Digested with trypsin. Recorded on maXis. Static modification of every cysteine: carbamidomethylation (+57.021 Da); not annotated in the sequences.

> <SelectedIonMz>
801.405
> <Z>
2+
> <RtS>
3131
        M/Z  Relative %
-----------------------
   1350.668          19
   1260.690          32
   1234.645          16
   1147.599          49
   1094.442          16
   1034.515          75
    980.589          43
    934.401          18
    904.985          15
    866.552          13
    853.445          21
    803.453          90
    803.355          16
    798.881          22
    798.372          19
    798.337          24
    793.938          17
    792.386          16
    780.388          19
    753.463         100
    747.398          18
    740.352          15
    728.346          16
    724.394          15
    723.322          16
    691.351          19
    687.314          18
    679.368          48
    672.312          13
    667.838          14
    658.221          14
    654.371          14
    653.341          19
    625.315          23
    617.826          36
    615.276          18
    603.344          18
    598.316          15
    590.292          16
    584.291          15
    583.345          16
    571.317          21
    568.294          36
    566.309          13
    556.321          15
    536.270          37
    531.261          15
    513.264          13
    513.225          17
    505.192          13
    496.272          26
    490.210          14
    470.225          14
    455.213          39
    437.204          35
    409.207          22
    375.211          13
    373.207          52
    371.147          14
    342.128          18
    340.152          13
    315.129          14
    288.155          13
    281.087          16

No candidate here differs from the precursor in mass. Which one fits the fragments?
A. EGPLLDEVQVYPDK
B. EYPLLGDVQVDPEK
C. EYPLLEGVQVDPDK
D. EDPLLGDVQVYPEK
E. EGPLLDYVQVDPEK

EDPLLGDVQVYPEK, listed as D. Counting the matched b and y ions gives 2 for A, 1 for B, 0 for C, 11 for D and 2 for E.

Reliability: confident
Labelled peaks: 1034.515 = y9 | 373.207 = y3 | 1147.599 = y10 | 679.368 = y12^2 | 455.213 = b4 | 536.270 = y4 | 568.294 = b5 | 437.204 = b4-18 | 1260.690 = y11 | 496.272 = internal-PLLGD | 625.315 = b6 | 342.128 = b3 | 740.352 = b7